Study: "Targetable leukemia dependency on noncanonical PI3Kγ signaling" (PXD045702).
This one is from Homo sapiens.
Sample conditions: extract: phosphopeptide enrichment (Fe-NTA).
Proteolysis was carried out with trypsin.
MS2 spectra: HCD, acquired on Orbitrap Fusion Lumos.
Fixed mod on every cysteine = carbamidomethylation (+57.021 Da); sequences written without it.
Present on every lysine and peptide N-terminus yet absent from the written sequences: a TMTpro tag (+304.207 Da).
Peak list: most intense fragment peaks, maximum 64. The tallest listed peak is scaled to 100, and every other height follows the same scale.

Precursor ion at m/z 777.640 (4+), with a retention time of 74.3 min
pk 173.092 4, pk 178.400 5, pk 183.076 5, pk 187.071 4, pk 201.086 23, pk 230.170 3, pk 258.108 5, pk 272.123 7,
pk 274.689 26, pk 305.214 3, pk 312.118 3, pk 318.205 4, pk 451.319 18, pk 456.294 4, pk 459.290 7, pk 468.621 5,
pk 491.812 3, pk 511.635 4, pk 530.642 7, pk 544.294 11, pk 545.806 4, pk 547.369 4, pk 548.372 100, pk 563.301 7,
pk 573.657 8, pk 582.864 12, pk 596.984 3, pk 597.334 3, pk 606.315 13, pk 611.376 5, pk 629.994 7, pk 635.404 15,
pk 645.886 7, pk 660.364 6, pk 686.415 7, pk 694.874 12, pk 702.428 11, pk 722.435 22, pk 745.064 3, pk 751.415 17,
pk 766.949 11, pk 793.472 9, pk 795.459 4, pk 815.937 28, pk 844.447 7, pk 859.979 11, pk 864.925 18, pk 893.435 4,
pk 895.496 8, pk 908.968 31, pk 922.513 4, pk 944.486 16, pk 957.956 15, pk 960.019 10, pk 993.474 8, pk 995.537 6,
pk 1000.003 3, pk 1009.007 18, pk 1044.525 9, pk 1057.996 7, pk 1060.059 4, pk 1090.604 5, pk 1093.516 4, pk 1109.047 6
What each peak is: 451.319: y1 +K | 548.372: y2 +P | 274.689: y2++ | 635.404: y3 +S | 318.205: y3++ | 722.435: y4 +S | 793.472: y5 +A | 922.513: y6 +E | 456.294: b3++ +SSK | 491.812: b4++ +A | 660.364: b7++ +S[Phospho]LG | 864.925: b10++ +S[Phospho]LE | 893.435: b11++ +G | 957.956: b12++ +E | 993.474: b13++ +A | 1057.996: b14++ +E | 1093.516: b15++ +A | 582.864: b6-H3PO4++ | 611.376: b7-H3PO4++ | 694.874: b8-H3PO4++ | 751.415: b9-H3PO4++ | 815.937: b10-H3PO4++ | 844.447: b11-H3PO4++ | 908.968: b12-H3PO4++ | 944.486: b13-H3PO4++ | 1009.007: b14-H3PO4++ | 1044.525: b15-H3PO4++ | 1109.047: b16-H3PO4++ | 173.092: int. EA-CO | 183.076: int. EA-H2O | 187.071: int. EG | 201.086: int. EA | 258.108: int. GEA | 272.123: int. AEA | 305.214: intact tag
Best match: SSKAS[Phospho]LGS[Phospho]LEGEAEAEASSPK (90%)
PTMs: phosphorylation on S5 and phosphorylation on S8
Elemental formula: C107[13C]21H216N26[15N]6O51P2
Share of listed intensity explained: 72%
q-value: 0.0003
Precursor neutral mass: 3106.531 Da
Residues the ladder does not order: S1-K3, S5-G7, S8-E10